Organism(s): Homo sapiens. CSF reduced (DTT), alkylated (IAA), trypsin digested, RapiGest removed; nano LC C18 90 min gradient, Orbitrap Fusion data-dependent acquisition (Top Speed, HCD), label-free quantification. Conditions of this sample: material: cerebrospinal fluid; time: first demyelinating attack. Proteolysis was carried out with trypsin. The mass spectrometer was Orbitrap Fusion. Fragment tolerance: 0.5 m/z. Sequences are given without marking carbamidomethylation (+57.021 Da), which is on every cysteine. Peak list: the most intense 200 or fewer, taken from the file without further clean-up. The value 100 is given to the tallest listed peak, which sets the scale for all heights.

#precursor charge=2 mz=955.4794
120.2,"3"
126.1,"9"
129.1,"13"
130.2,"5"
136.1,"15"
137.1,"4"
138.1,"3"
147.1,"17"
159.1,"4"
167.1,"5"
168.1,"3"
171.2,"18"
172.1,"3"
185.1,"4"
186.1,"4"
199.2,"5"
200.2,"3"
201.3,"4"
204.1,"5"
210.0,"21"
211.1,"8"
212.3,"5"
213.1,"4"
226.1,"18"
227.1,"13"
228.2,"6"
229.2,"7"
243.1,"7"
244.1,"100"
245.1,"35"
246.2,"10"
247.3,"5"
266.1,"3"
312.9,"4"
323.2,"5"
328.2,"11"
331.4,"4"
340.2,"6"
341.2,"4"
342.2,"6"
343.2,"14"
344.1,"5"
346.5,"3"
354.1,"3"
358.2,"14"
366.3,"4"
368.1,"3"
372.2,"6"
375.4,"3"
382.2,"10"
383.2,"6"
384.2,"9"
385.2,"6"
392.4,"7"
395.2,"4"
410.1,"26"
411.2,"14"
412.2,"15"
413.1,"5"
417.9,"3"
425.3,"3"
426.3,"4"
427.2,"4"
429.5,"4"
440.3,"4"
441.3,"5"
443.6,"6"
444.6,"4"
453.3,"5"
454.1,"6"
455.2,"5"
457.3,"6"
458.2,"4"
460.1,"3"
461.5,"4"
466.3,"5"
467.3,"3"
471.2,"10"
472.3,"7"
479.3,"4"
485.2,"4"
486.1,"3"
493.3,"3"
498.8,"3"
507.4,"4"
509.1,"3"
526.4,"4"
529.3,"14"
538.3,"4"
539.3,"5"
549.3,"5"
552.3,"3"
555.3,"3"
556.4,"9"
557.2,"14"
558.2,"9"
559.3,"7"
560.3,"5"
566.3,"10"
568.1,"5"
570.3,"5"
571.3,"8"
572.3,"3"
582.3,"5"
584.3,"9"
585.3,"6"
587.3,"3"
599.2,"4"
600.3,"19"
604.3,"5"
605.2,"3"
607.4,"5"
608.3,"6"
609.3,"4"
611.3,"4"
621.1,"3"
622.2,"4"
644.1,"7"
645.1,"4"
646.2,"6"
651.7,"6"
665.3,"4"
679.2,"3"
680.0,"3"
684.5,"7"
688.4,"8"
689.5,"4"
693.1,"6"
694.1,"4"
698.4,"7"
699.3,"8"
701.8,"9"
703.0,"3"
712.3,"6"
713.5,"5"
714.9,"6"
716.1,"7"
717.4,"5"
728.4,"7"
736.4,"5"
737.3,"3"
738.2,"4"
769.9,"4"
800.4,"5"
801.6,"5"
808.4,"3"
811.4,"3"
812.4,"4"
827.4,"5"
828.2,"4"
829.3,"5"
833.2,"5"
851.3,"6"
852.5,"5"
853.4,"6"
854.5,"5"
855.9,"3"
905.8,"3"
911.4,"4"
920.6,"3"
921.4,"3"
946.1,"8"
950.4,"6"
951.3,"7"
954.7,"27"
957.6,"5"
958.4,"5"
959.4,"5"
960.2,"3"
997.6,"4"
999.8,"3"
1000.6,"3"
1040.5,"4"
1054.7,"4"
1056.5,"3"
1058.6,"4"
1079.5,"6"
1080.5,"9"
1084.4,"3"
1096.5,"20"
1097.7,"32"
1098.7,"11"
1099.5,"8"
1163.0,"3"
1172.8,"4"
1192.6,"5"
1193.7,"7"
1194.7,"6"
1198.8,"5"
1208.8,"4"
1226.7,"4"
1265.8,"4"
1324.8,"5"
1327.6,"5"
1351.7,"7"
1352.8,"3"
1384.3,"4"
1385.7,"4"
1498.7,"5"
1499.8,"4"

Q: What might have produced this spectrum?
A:
- AVGGDRQEAIQPGCIGGPK: secure, 99%

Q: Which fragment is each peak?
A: y2 = 244.1, y11 = 1097.7, b3-H2O = 210.0, b2 = 171.2, y2-H2O = 226.1, y1 = 147.1, y4 = 358.2, y1-H2O = 129.1, y11 isotope = 1098.7, y5 = 471.2, b5-H2O = 382.2, y11-NH3 = 1080.5, b6 = 556.4, y7 = 688.4, b7 = 684.5, a5 = 372.2, b6-NH3 = 539.3, b10 = 997.6, b6-H2O = 538.3, y7 isotope = 689.5

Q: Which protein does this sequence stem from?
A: Collagen alpha-2(IV) chain (COL4A2, P08572), residues 668 to 686.

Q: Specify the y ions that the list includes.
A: y1, y2, y4, y5, y7 and y11.

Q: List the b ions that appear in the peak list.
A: b2, b6, b7 and b10.